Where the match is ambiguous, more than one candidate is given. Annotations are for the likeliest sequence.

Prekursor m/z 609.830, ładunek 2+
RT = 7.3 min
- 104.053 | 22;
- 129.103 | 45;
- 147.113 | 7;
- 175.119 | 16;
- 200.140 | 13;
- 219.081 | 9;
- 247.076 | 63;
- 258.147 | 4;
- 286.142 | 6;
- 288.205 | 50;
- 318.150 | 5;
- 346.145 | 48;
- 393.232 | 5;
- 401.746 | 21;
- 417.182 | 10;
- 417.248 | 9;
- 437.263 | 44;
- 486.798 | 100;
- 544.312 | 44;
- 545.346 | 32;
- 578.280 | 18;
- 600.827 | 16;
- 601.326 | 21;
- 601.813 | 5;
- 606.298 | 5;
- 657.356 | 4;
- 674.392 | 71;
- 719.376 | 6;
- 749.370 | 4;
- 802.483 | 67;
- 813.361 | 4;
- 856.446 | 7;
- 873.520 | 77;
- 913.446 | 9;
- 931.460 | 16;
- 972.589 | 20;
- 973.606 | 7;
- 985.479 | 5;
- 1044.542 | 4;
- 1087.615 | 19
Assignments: 104.053 (imm. M); 175.119 (y1); 200.140 (AK internal); 219.081 (a2); 247.076 (b2); 258.147 (KE internal); 286.142 (DVA internal); 288.205 (y2); 318.150 (a3); 346.145 (b3); 393.232 (y6-NH3(2+)); 401.746 (y6(2+)); 417.182 (b4); 417.248 (y3); 437.263 (y7(2+)); 486.798 (y8(2+)); 544.312 (y9(2+)); 545.346 (y4); 600.827 (p-H2O(2+)); 601.326 (p-H2O(2+) M+1); 657.356 (y5-NH3); 674.392 (y5); 802.483 (y6); 873.520 (y7); 913.446 (b8-H2O); 931.460 (b8); 972.589 (y8); 1044.542 (b9); 1087.615 (y9)
Rank 1: MDVAKEKELR - very high
Monoisotopic mass: 1217.6438 Da
Share of listed intensity explained: 88%
Bonds covered: 9 of 9
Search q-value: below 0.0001
Protein match: NADH-quinone oxidoreductase subunit B (nuoB, A0A8S0VY75)
Protein positions: 1-10
Taxon: Acididesulfobacillus acetoxydans
Observed mass: 1217.645 Da

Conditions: The biological source of the sample is Acididesulfobacillus acetoxydans. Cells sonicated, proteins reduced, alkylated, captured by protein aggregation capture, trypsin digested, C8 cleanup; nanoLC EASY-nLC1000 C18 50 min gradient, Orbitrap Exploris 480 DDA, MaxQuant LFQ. Conditions of this sample: strain: DSM 29876; material: cells; medium: anoxic basal medium with glycerol and yeast extract; time: mid-exponential phase; treatment: nitrate as electron acceptor (20 mM nitrate). The protease used was trypsin. Note that the data were acquired on Orbitrap Exploris 480 with HCD fragmentation.